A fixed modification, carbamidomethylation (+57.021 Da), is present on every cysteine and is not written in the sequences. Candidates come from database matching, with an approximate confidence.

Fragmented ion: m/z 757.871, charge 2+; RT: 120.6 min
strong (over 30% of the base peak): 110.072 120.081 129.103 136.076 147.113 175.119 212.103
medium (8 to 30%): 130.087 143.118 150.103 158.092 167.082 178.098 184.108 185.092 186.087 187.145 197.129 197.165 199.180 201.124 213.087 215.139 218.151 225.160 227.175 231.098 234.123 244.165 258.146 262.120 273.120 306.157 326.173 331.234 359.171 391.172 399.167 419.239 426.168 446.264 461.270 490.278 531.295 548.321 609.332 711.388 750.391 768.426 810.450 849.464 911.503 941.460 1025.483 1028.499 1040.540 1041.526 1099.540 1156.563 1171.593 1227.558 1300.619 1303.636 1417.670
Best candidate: PNFGASNAFYDIAK - firm
Modified residues: none | Chemical formula: C70H99N17O21 | Intensity explained: 45% | Backbone bonds with an ion: 11 of 13 | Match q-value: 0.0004 | Taxon: Caenorhabditis elegans
Ions assigned:
F immonium 120.081
y1-H2O+ 129.103
y1-NH3+ 130.087
Y immonium 136.076
y1+ 147.113
a2+ 184.108
y2-NH3+ 201.124
b2+ 212.103
y2+ 218.151
internal-ASN 273.120
y3+ 331.234
b3+ 359.171
b4-NH3+ 399.167
internal-FYD 426.168
y4+ 446.264
y5+ 609.332
y8+ 941.460
y9+ 1028.499
y10+ 1099.540
y11+ 1156.563
y12+ 1303.636
y13+ 1417.670

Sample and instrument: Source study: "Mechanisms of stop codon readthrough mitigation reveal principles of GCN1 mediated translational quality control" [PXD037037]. The study covers Caenorhabditis elegans and Homo sapiens. Proteins were cut into peptides with trypsin. Instrument: Q Exactive HF (fragmentation by HCD).